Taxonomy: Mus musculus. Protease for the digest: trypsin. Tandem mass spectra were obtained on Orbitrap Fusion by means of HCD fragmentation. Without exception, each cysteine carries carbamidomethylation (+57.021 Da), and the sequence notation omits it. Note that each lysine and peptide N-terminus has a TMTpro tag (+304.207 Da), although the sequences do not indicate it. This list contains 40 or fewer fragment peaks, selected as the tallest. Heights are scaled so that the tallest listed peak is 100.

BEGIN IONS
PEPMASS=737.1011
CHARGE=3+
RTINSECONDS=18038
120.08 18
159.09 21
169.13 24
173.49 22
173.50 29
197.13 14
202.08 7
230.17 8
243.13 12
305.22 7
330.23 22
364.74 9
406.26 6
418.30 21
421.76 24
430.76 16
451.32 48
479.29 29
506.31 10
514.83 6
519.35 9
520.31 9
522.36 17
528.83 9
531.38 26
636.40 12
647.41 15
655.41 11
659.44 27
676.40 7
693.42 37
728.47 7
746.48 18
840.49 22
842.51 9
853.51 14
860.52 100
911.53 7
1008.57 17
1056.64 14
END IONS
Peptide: LLQSNPVLEAFGNAK
Assignment confidence: 0.99
Modifications: only the fixed ones
Calculated mass: 2208.2763 Da
Cleavages seen: 12 of 14
Precursor neutral mass: 2208.281 Da
Order taken from the database: P6-V7, L8-E9
Labelled peaks:
mz,ion
860.52,b5
451.32,y1
693.42,y4
659.44,b3
531.38,b2
169.13,internal-PV-CO
840.49,y5
418.30,b1
746.48,b4
120.08,F immonium
522.36,y2
1056.64,b7
197.13,internal-PV
243.13,internal-LE
636.40,y3
842.51,b5-H2O
728.47,b4-H2O
202.08,internal-SN
911.53,y6
305.22,cleaved tag
676.40,y4-NH3